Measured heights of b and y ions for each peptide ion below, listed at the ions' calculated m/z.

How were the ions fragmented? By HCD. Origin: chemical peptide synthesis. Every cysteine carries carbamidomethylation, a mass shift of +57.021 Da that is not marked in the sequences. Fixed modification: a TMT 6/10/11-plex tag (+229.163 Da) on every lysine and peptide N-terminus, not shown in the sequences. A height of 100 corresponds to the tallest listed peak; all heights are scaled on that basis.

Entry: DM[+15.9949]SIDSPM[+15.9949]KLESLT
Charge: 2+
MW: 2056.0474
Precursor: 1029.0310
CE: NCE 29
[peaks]
{1565.829, 6} [y12]  {1365.713, 9} [y10]  {1250.686, 51} [y9]  {1163.654, 13} [y8]  {969.502, 69} [b13++]  {919.566, 10} [y6]
{912.960, 42} [b12++]  {894.408, 15} [b6]  {869.444, 55} [b11++]  {807.376, 100} [b5]  {804.922, 32} [b10++]  {748.380, 15} [b9++]
{692.349, 17} [b4]  {579.265, 7} [b3]  {492.233, 8} [b2]  {345.197, 32} [b1]

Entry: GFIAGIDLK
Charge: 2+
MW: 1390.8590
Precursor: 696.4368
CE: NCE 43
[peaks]
{1105.682, 2} [y8]  {1016.598, 3} [b8]  {958.613, 5} [y7]  {903.514, 33} [b7]  {845.529, 18} [y6]  {788.487, 10} [b6]
{774.492, 16} [y5]  {717.471, 5} [y4]  {675.403, 36} [b5]  {618.381, 30} [b4]  {604.387, 22} [y3]  {547.344, 48} [b3]
{489.360, 85} [y2]  {434.260, 100} [b2]  {376.276, 49} [y1]  {287.192, 50} [b1]

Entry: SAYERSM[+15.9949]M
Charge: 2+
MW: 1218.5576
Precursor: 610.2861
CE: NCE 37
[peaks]
{832.333, 3} [y6]  {680.345, 100} [b4]  {551.303, 95} [b3]  {540.227, 6} [y4]  {535.761, 31} [b7++]  {462.243, 36} [b6++]
{418.727, 70} [b5++]  {388.239, 45} [b2]  {317.202, 29} [b1]  {297.094, 7} [y2]  {150.058, 21} [y1]

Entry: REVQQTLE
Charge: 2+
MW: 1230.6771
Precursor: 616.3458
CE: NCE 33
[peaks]
{971.547, 10} [b6]  {870.500, 9} [b5]  {742.441, 6} [b4]  {614.382, 5} [b3]  {542.819, 86} [b7++]  {515.314, 9} [b2]
{490.251, 3} [y4]  {486.277, 100} [b6++]  {435.753, 27} [b5++]  {386.271, 8} [b1]  {371.724, 13} [b4++]  {362.192, 4} [y3]
{261.145, 15} [y2]  {148.060, 10} [y1]

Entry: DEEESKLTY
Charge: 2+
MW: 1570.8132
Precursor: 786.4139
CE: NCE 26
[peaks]
{1227.631, 18} [y8]  {1098.588, 20} [y7]  {969.545, 15} [y6]  {840.503, 24} [y5]  {819.357, 9} [b5]  {753.471, 7} [y4]
{732.325, 21} [b4]  {695.877, 100} [b8++]  {645.353, 70} [b7++]  {603.282, 19} [b3]  {588.811, 39} [b6++]  {474.240, 18} [b2]
{345.197, 21} [b1]

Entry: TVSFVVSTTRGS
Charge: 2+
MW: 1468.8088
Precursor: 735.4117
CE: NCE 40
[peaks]
{1139.605, 25} [y11]  {1040.537, 31} [y10]  {953.505, 19} [y9]  {949.556, 11} [b7]  {862.524, 34} [b6]  {806.437, 15} [y8]
{763.455, 100} [b5]  {707.368, 22} [y7]  {682.890, 7} [b11++]  {664.387, 97} [b4]  {654.380, 11} [b10++]  {608.300, 17} [y6]
{521.268, 9} [y5]  {517.318, 50} [b3]  {430.286, 44} [b2]  {420.220, 13} [y4]  {331.218, 94} [b1]  {319.172, 13} [y3]
{163.071, 3} [y2]  {106.050, 2} [y1]